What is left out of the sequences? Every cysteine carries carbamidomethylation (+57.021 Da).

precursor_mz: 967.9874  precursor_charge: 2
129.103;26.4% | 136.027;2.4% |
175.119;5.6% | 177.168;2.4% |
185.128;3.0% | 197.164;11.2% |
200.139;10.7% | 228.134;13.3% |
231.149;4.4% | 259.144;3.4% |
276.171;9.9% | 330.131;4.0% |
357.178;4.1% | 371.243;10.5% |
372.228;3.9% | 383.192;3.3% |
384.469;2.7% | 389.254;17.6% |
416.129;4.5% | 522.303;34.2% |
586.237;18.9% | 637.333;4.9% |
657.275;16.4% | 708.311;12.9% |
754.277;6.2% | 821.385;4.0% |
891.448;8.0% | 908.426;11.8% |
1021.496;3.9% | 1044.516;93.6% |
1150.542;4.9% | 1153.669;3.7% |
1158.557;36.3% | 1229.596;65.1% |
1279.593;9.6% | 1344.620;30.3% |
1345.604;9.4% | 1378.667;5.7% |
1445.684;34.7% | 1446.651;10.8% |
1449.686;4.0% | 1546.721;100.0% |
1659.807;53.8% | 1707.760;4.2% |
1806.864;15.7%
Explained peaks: 175.119 [y1 +R] | 522.303 [y4 +SFI] | 637.333 [y5 +D] | 1044.516 [y8 +PFY] | 1158.557 [y9 +N] | 1229.596 [y10 +A] | 1344.620 [y11 +D] | 1445.684 [y12 +T] | 1546.721 [y13 +T] | 1659.807 [y14 +I] | 1806.864 [y15 +F] | 276.171 [b2 +KF] | 389.254 [b3 +I] | 891.448 [b8] | 259.144 [b2-NH3] | 371.243 [b3-H2O] | 372.228 [b3-NH3]
Plausible peptides:
  KFITTDANPFYDSFIR 99%
PTMs: none
Chemical formula: C91H131N21O26
Precursor error: +1.5 ppm
Intensity explained: 71%
Bonds covered: 11 of 15
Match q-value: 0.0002
Observed mass: 1933.960 Da
Order not shown by the fragments: P9-Y11, S13-I15

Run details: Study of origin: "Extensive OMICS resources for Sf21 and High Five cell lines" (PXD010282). Species listed for the study: Spodoptera frugiperda and Trichoplusia ni. Recorded for this sample: strain: High Five; material: cells; extract: tryptic peptides, high pH reversed-phase prefractionated; method: MaxQuant Andromeda peak list, HCD FTMS. Protein digestion was performed with trypsin. Peaks come from MaxQuant's processed lists, in which most multiply charged fragments are given as 1+.